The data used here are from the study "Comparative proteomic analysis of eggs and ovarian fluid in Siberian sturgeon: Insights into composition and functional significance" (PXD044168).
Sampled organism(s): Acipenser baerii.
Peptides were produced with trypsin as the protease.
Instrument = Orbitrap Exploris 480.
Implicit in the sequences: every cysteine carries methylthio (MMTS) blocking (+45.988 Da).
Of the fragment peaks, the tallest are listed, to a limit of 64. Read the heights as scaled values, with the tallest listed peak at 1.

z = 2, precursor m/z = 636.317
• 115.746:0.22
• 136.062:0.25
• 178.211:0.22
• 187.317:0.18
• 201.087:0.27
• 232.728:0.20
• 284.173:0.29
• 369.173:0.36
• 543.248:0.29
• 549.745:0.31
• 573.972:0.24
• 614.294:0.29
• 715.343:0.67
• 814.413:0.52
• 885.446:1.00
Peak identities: b2 = 201.087, y2 = 284.173, b4-H2O = 369.173, y5 = 543.248, y6 = 614.294, y7 = 715.343, y8 = 814.413, y9 = 885.446
Top hit: EASVAVTASGDHK (99%)
Theoretical neutral mass: 1270.6153 Da
Explained intensity: 70%
Protein: Angio-associated migratory cell protein (AAMP, A0AAD8G1T9)
Measured neutral mass: 1270.619 Da
Order not fixed by the main ion series: E1-A2, S3-V4, S9-D11, H12-K13